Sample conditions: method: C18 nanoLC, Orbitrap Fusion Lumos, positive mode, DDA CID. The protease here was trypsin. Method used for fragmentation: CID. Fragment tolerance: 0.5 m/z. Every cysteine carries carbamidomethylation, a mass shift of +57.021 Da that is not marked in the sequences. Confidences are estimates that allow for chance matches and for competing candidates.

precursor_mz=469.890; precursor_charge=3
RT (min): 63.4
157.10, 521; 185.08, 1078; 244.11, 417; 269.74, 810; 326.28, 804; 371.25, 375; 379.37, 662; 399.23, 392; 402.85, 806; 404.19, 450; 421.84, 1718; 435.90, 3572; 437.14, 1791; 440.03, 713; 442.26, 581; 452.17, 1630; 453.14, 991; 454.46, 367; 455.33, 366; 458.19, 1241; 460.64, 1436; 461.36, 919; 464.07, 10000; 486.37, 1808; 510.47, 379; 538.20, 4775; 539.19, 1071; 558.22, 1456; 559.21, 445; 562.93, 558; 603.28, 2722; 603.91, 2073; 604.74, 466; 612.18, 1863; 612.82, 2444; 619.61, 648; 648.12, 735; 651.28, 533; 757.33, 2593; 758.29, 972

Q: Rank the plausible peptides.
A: AIWEQELTDM[+15.9949]R, probability 99%

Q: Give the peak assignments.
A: 538.20 -> y4, 269.74 -> y4++, 651.28 -> y5, 326.28 -> y5++, 612.18 -> y9++, 185.08 -> b2, 371.25 -> b3, 757.33 -> b6, 379.37 -> b6++, 435.90 -> b7++, 486.37 -> b8++, 603.28 -> y9-H2O++, 464.07 -> precursor-H2O+++, 539.19 -> y4 13C, 758.29 -> b6 13C

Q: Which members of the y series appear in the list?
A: y4, y5 and y9.

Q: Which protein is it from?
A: Aspartate aminotransferase (aspC, P00509), residues 305 to 315.

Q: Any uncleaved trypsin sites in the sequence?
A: It has none.